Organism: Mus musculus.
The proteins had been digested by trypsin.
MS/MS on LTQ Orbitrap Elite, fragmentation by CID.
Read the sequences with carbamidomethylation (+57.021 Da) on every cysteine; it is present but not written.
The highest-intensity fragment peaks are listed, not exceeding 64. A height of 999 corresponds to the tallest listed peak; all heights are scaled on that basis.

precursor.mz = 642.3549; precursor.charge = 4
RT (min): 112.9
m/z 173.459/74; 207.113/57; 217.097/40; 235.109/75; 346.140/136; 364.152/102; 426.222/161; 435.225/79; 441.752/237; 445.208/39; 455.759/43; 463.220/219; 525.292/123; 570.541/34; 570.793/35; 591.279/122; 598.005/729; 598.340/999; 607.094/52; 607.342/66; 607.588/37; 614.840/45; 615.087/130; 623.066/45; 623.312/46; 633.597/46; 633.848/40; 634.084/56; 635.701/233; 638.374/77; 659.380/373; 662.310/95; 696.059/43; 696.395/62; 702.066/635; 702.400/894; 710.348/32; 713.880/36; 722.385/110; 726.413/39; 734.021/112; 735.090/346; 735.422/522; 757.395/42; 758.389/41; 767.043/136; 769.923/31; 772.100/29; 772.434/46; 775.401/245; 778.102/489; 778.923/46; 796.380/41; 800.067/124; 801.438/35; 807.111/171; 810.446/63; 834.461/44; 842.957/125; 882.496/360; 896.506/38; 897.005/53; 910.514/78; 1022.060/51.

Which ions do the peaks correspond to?
a2 = 207.113 | b2-H2O = 217.097 | b2 = 235.109 | b3-H2O = 346.140 | b3 = 364.152 | y4 = 426.222 | a4 = 435.225 | y8++ = 441.752 | b4-H2O = 445.208 | b4 = 463.220 | y5 = 525.292 | b5 = 591.279 | y17+++ = 598.005 | y17+++ M+1 = 598.340 | y18+++ = 635.701 | y6 = 638.374 | y19+++ = 659.380 | b6 = 662.310 | y20+++ = 702.066 | y20+++ M+1 = 702.400 | b14++ = 722.385 | y14++ = 726.413 | y21+++ = 735.090 | y21+++ M+1 = 735.422 | b7-H2O = 757.395 | b15-H2O++ = 769.923 | b7 = 775.401 | y22+++ = 778.102 | b15++ = 778.923 | y23+++ = 807.111 | b16++ = 842.957 | y8 = 882.496 | y17++ = 896.506 | y17++ M+1 = 897.005

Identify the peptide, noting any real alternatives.
FSEVQALPSRGSLALQPFLVGGHR, 0.99

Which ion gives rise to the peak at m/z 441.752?
The ion y8++ accounts for m/z 441.752: the last 8 residues (PFLVGGHR), charge 2+.

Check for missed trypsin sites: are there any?
1 skipped, after R10.

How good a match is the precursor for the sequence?
Theoretical m/z = 642.3527, thus error = +3.5 ppm.

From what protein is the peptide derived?
Leucine-rich repeat LGI family member 3 (Lgi3, Q8K406), residues 456 to 479.